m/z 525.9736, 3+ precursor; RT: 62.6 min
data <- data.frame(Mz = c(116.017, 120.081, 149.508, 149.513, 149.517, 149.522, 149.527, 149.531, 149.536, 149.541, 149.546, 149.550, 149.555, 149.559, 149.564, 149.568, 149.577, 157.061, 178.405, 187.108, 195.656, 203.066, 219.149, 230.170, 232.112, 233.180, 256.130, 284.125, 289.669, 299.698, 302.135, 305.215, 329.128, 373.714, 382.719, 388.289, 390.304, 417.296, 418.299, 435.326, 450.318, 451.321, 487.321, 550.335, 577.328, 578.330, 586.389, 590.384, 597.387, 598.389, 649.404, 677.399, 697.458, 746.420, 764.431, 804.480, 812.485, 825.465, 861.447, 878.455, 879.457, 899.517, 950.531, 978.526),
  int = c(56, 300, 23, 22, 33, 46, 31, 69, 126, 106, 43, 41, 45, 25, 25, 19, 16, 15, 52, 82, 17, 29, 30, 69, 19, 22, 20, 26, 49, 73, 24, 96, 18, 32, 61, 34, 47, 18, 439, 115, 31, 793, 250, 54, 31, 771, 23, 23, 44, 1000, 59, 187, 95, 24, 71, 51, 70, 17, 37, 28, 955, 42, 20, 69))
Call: (+304.21)-LC(+57.02)VSDVFK(+304.21)
Chance of being right: 0.99
Mods: a TMTpro tag on the N-terminus, carbamidomethylation on C2 and a TMTpro tag on K8 | Chemical formula: C59[13C]14H120N12[15N]4O19S | Theoretical neutral mass: 1574.8987 Da | Explained intensity: 75% | Cleavages seen: 7 of 7 | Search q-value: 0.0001 | Protein's organism: Homo sapiens | Measured neutral mass: 1574.899 Da
Assigned peaks:
mz,ion
120.081,imm F
187.108,internal VS
203.066,internal SD
284.125,internal VSD-H2O
299.698,y2++
302.135,internal VSD
305.215,tag ion
390.304,a1
418.299,b1
451.321,y1
550.335,a2
578.330,b2
598.389,y2
649.404,a3
677.399,b3
697.458,y3
746.420,b4-H2O
764.431,b4
812.485,y4
861.447,b5-H2O
879.457,b5
899.517,y5
950.531,a6
978.526,b6

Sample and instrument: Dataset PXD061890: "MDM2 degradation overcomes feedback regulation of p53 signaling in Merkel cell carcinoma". Sample origin: Homo sapiens. The digest was prepared with trypsin. Instrument and fragmentation method: Orbitrap Fusion Lumos, HCD.